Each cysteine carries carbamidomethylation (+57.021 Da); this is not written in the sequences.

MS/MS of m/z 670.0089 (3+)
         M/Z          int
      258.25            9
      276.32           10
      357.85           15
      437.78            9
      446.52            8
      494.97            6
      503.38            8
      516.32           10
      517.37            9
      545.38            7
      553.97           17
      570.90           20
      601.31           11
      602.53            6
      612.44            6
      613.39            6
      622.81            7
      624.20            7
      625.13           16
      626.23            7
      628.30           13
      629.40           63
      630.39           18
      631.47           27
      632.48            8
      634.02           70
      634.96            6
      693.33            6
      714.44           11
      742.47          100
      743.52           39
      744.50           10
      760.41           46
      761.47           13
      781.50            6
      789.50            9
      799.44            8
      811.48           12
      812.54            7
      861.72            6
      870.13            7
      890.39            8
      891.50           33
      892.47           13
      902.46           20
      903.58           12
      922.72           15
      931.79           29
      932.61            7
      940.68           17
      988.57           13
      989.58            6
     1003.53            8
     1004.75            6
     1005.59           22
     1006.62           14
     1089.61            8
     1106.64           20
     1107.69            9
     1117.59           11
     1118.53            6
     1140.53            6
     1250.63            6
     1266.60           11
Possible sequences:
1. LRDMLLCTNMENLKEK	almost certain, 99%
Mods: only the fixed ones | Theoretical neutral mass: 2006.9951 Da | Precursor mass error: +4.8 ppm | Matched intensity: 72% | Bonds covered: 12 of 15 | Species: Homo sapiens | Observed mass: 2007.005 Da
Matched peaks:
276.32	y2
517.37	y4
631.47	y5
760.41	y6
891.50	y7
446.52	y7^2+
1005.59	y8
503.38	y8^2+
1106.64	y9
553.97	y9^2+
1266.60	y10
634.02	y10^2+
870.13	y14^2+
516.32	b4
629.40	b5
742.47	b6
902.46	b7
1003.53	b8
1117.59	b9
931.79	b15^2+
613.39	y5-H2O
612.44	b5-NH3
922.72	b15-H2O^2+
714.44	a6
1089.61	y9-NH3 or a9
630.39	b5 13C
632.48	y5 13C
743.52	b6 13C
761.47	y6 13C
892.47	y7 13C
903.58	b7 13C
1006.62	y8 13C
1107.69	y9 13C
1118.53	b9 13C

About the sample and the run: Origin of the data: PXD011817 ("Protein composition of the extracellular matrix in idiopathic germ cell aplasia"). Sampled organism(s): Homo sapiens. Sample conditions: material: testis decellularized extracellular matrix; clinical group: idiopathic non-obstructive azoospermia; extract: urea/thiourea/CHAPS/Zwittergent solubilized ECM proteins, tryptic FASP digest. Cleaved with trypsin. Note that the instrument was LTQ Orbitrap. Fragment masses are of low resolution, good to about 0.5 m/z.